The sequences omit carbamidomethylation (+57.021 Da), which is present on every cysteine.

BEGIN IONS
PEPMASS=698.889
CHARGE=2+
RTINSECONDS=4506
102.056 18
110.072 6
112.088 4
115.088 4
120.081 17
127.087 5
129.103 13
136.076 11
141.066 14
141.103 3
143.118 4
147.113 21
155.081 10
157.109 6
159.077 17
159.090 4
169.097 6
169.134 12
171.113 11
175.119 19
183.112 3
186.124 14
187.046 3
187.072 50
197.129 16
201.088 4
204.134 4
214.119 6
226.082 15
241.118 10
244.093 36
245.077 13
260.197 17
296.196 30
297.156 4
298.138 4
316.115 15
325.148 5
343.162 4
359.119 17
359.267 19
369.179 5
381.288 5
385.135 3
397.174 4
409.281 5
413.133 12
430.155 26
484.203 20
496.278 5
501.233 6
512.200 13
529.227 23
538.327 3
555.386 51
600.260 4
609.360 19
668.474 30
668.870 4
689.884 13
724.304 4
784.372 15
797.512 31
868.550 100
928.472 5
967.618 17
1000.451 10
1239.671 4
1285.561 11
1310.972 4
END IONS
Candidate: ADENVAELPVVIK, probability 99%
Elemental formula: C62H105N15O21
Share of listed intensity explained: 73%
Bonds covered: 10 of 12
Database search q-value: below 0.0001
Source protein: Translation initiation factor IF-2 (infB, A1B587)
Residues: 641-653
Taxon: Paracoccus denitrificans
Neutral mass: 1395.763 Da
Fragment annotation:
mz,ion
147.113,y(1)
260.197,y(2)
359.267,y(3)
555.386,y(5)
668.474,y(6)
797.512,y(7)
868.550,y(8)
967.618,y(9)
187.072,b(2)
316.115,b(3)
430.155,b(4)
529.227,b(5)
600.260,b(6)
129.103,y(1)-18
413.133,b(4)-17
512.200,b(5)-17
159.077,a(2)
501.233,a(5)
689.884,p-18(2+)
143.118,int(VA-28)
169.134,int(PV-28)
171.113,int(VA)
186.124,int(NV-28)
197.129,int(PV)
201.088,int(AE)
214.119,int(NV)
226.082,int(EN-18)
244.093,int(EN)
245.077,int(DE)
296.196,int(PVV)
325.148,int(ENV-18)
343.162,int(ENV)
359.119,int(DEN)
409.281,int(LPVV)
102.056,Imm-E

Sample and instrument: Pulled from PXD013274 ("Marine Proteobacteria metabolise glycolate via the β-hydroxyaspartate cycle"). Sample species: Paracoccus denitrificans PD1222. Conditions of this sample: strain: PD1222; material: cells; time: mid-exponential phase; extract: SDS lysate, tryptic peptides (SP3). The proteins underwent trypsin digestion. Tandem mass spectra were obtained on Q Exactive.